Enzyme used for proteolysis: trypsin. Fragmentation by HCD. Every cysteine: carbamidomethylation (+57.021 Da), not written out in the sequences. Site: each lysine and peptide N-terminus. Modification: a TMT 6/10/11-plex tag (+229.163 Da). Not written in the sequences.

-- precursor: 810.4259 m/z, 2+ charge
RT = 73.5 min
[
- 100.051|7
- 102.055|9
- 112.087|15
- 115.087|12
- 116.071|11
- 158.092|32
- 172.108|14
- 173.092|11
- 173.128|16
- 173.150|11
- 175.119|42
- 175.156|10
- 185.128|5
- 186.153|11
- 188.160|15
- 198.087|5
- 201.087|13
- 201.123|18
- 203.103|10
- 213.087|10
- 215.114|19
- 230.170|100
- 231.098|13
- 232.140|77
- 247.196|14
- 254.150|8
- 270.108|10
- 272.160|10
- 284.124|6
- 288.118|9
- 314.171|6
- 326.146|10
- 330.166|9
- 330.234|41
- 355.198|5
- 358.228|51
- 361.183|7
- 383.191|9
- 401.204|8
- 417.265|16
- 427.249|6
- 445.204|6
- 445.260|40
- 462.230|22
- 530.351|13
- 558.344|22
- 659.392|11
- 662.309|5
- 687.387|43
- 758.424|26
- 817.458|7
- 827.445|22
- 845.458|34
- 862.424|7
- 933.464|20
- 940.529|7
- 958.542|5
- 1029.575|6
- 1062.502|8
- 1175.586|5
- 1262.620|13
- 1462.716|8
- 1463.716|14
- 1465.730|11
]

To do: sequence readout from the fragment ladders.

Precursor m/z 810.4259, charge 2+, neutral mass 1618.837 Da.

From a start of water plus a proton (19.018), the y ions read from the C-terminal end:
y1 175.119: +156.101 = R
y2 232.140: +57.021 = G
y3 361.183: +129.043 = E
y4 462.230: +101.047 = T
y6 662.309: +200.079 = a gap, perhaps A + E
y8 862.424: +200.115 = a gap, perhaps L/I + S, or T + V
y9 933.464: +71.040 = A
y10 1062.502: +129.038 = E
y11 1175.586: +113.084 = L/I
y12 1262.620: +87.034 = S
End of the y ladder to MH+: 357.22 = Q with the terminal +229.16

Stepping through the b ions from the N-terminus, beginning from a proton (1.007):
b1 358.228: +357.221 = Q with the terminal +229.16
b2 445.260: +87.032 = S
b3 558.344: +113.084 = L/I
b4 687.387: +129.043 = E
b5 758.424: +71.037 = A
b6 845.458: +87.034 = S
b7 958.542: +113.084 = L/I
b8 1029.575: +71.033 = A

Joining the ladders at b 1029.575 and y 462.230: 129.05 = E

The peptide QSLEASLAETEGR is the match, with a theoretical mass of 1618.837 Da. The masses do not tell L from I, so that choice is not read from the ladders.

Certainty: confident
Assignments: 102.06 is immonium E, 112.09 is immonium R-17, 158.09 is y1-17, 173.09 is EA-28 internal, 173.13 is SL-28 internal, 175.12 is y1, 185.13 is LA internal, 201.09 is EA internal, 201.12 is SL internal, 203.10 is ET-28 internal, 213.09 is ET-18 internal, 215.11 is y2-17, 230.17 is intact tag, 231.10 is ET internal, 232.14 is y2, 254.15 is ASL-18 internal, 270.11 is EAS-18 internal, 272.16 is ASL internal, 288.12 is EAS internal, 314.17 is LEA internal, 330.17 is SLE internal, 330.23 is a1, 358.23 is b1, 361.18 is y3, 401.20 is SLEA internal, 417.27 is a2, 427.25 is b2-18, 445.20 is y4-17, 445.26 is b2, 462.23 is y4, 530.35 is a3, 558.34 is b3, 659.39 is a4, 662.31 is y6, 687.39 is b4, 758.42 is b5, 817.46 is a6, 827.45 is b6-18, 845.46 is b6, 862.42 is y8, 933.46 is y9, 940.53 is b7-18, 958.54 is b7, 1029.58 is b8, 1062.50 is y10, 1175.59 is y11, 1262.62 is y12